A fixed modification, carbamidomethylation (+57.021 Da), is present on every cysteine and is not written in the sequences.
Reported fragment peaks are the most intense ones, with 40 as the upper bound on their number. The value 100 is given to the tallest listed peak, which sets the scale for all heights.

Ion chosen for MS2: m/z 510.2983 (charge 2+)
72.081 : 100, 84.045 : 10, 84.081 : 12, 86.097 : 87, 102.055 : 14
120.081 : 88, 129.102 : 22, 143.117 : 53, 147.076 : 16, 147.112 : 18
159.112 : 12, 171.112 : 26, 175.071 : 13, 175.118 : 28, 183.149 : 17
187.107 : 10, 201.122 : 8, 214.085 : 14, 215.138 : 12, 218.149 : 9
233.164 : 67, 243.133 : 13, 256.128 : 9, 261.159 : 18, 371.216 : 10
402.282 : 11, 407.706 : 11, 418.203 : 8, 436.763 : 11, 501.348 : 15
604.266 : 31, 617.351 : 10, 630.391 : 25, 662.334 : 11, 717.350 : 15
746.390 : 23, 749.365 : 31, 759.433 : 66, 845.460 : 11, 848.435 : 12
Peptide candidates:
- FLEEVVKR, near certain
Modifications: none
Calculated mass: 1018.5811 Da
Precursor mass error: +0.9 ppm
Matched intensity: 60%
Observed mass: 1018.582 Da
Order taken from the database: V6-K7
Interpreted peaks: 175.118 (y1) | 402.282 (y3) | 501.348 (y4) | 630.391 (y5) | 759.433 (y6) | 436.763 (y7++) | 261.159 (b2) | 371.216 (y6-H2O++) | 233.164 (a2) | 215.138 (int(LE-CO)) | 243.133 (int(LE)) | 72.081 (imm. V) | 84.045 (imm. E-H2O) | 84.081 (imm. K-NH3) | 86.097 (imm. L/I) | 102.055 (imm. E) | 120.081 (imm. F)

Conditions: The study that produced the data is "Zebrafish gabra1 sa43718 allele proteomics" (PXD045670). Source organism: Danio rerio. The sample: material: whole brain homogenate. Protease used: trypsin. MS instrument: Q Exactive.